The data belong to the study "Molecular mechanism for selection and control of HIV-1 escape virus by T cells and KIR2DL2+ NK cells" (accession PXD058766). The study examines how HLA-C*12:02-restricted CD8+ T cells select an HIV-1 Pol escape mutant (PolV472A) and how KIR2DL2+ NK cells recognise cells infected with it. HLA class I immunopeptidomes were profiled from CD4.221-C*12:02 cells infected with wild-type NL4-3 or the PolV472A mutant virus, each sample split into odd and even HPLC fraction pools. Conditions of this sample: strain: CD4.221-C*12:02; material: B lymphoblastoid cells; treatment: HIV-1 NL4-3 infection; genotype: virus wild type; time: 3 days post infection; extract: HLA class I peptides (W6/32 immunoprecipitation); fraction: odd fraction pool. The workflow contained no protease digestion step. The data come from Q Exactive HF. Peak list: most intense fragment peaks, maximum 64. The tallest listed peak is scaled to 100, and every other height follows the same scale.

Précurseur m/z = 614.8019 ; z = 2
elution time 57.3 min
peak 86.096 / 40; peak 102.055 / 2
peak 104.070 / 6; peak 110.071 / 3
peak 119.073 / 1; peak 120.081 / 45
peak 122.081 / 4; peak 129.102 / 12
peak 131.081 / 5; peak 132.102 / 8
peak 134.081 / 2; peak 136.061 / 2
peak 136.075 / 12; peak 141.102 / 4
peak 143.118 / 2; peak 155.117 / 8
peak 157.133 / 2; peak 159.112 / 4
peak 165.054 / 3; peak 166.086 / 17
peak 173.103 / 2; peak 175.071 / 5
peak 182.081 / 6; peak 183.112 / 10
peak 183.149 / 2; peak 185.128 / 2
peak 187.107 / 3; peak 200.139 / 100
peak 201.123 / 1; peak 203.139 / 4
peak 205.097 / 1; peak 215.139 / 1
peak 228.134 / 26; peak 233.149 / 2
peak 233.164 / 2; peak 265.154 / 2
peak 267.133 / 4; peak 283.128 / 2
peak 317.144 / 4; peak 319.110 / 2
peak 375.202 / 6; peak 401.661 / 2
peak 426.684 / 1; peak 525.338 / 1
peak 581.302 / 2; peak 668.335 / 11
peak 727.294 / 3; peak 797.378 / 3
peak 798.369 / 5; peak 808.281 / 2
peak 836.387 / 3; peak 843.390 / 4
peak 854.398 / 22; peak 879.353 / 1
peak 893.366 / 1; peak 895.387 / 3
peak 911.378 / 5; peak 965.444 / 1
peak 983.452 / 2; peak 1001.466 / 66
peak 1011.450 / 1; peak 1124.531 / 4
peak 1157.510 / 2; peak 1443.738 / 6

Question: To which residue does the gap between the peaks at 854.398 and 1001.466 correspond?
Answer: Delta = 147.068; match: phenylalanine (F) (residue mass 147.068).

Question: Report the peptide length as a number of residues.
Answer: Residue count: 11.

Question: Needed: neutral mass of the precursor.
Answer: 1227.589 Da = 2 × (m/z − 1.00728).

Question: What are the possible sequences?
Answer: NIFGESRASTF, probability 99%

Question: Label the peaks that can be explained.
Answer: imm L/I (86.096), imm E (102.055), imm F (120.081), y(1) (166.086), a(2) (200.139), internal FG (205.097), b(2) (228.134), y(2) (267.133), b(3) (375.202), y(5) (581.302), y(6) (668.335), y(7) (797.378), y(8)-H2O (836.387), y(8) (854.398), y(9)-H2O (983.452), y(9) (1001.466)

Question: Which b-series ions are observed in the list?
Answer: b2 and b3.